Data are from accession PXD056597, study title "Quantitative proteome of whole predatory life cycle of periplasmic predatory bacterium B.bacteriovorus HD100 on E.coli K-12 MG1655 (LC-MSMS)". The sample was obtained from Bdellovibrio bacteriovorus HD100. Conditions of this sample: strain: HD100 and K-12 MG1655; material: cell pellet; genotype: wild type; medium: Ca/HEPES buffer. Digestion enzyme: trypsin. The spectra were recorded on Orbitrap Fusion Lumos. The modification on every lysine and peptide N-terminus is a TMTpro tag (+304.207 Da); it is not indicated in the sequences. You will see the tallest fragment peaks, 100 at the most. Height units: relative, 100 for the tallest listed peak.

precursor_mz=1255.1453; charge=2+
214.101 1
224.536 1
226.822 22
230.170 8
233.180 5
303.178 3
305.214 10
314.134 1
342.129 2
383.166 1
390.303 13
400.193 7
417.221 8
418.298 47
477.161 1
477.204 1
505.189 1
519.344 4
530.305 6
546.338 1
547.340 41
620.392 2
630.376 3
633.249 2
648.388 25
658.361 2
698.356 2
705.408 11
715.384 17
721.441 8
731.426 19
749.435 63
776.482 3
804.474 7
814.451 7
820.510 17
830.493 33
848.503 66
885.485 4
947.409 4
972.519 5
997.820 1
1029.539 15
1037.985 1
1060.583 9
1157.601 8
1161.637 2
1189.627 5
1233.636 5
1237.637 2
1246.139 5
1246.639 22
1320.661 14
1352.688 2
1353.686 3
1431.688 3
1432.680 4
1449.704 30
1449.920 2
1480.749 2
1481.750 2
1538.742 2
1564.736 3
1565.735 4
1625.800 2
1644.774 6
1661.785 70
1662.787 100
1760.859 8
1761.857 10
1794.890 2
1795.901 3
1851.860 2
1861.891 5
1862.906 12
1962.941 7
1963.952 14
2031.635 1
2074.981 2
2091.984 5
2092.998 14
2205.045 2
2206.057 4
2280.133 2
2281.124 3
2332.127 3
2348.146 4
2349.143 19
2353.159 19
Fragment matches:
303.178  y_2
305.214  intact tag
342.129  int PDE
390.303  a_1
400.193  y_3-NH3
417.221  y_3
418.298  b_1
505.189  int PDEY
519.344  a_2
530.305  y_4
547.340  b_2
620.392  a_3
630.376  b_3-H2O
633.249  int PDEYQ
648.388  b_3
658.361  y_5
698.356  y_6-NH3
715.384  y_6
721.441  a_4
731.426  b_4-H2O
749.435  b_4
814.451  y_7
820.510  a_5
830.493  b_5-H2O
848.503  b_5
885.485  y_8
972.519  y_9
1029.539  y_10
1037.985  y_19-NH3++
1060.583  b_7
1157.601  y_11
1161.637  a_8
1189.627  b_8
1246.139  precursor-H2O++
1246.639  precursor-NH3++
1320.661  y_12
1352.688  b_9
1353.686  b_9 isotope
1431.688  y_13-H2O
1432.680  y_13-NH3
1449.704  y_13
1480.749  b_10
1481.750  b_10 isotope
1564.736  y_14
1565.735  y_14 isotope
1644.774  y_15-NH3
1661.785  y_15
1662.787  y_15 isotope
1760.859  y_16
1761.857  y_16 isotope
1794.890  b_14
1795.901  b_14 isotope
1861.891  y_17
1962.941  y_18
1963.952  y_18 isotope
2074.981  y_19-NH3
2091.984  y_19
Interpretation: LETTVPDEYQGSAVGQINQR
Probability correct: 99%
Molecular formula: C101[13C]7H174N28[15N]2O38; Calculated mass: 2508.2781 Da; Backbone bonds with an ion: 18 of 19; Protein match: Elongation factor G 2 (fusA2, Q6MP77); Protein's organism: Bdellovibrio bacteriovorus; Precursor neutral mass: 2508.276 Da; Residues whose order the peaks leave open: Q19-R20